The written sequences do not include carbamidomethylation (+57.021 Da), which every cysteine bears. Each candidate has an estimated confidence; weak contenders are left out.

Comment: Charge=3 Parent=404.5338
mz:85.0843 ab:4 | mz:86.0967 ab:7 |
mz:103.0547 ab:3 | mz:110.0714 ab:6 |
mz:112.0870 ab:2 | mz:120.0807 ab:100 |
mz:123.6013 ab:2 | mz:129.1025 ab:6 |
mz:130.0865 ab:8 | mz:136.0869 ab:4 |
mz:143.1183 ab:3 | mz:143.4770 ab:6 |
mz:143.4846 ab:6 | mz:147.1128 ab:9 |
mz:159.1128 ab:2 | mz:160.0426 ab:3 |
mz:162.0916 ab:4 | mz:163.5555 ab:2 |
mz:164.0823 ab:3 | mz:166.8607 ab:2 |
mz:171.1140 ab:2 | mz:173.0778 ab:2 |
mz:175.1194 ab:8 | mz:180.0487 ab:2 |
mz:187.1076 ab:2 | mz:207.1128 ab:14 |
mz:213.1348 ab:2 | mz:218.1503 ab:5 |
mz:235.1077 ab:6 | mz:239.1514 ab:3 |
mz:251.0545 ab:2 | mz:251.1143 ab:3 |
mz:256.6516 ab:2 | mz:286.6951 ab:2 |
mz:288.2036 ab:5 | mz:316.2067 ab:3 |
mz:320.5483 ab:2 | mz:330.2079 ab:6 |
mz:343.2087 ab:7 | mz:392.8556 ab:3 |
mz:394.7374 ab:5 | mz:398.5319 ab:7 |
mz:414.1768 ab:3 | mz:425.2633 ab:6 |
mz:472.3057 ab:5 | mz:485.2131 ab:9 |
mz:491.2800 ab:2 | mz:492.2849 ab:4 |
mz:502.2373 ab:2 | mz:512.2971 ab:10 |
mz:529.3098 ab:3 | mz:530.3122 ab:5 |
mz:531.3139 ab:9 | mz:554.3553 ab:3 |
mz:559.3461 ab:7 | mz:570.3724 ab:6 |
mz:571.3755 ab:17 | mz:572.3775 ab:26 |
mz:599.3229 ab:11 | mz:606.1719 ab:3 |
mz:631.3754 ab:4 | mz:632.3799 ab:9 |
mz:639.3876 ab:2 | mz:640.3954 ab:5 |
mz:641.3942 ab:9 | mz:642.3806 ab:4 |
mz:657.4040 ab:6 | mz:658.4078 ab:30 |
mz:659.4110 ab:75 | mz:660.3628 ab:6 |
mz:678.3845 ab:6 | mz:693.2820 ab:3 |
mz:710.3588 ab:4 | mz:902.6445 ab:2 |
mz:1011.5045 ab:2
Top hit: [+26.0157]-HSYAQSSHIR, 0.70
Observed mass: 1210.580 Da
Identified fragments:
175.12  y1+
288.20  y2+
425.26  y3+
213.13  y3++
512.30  y4+
256.65  y4++
599.32  y5+
164.08  b1+
251.11  b2+
414.18  b3+
485.21  b4+
710.36  y6-NH3+
136.09  a1+
398.53  precursor-H2O+++
86.10  immonium L/I
110.07  immonium H
112.09  immonium R-NH3

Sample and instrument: The proteins underwent trypsin digestion. Run on Orbitrap Ascend.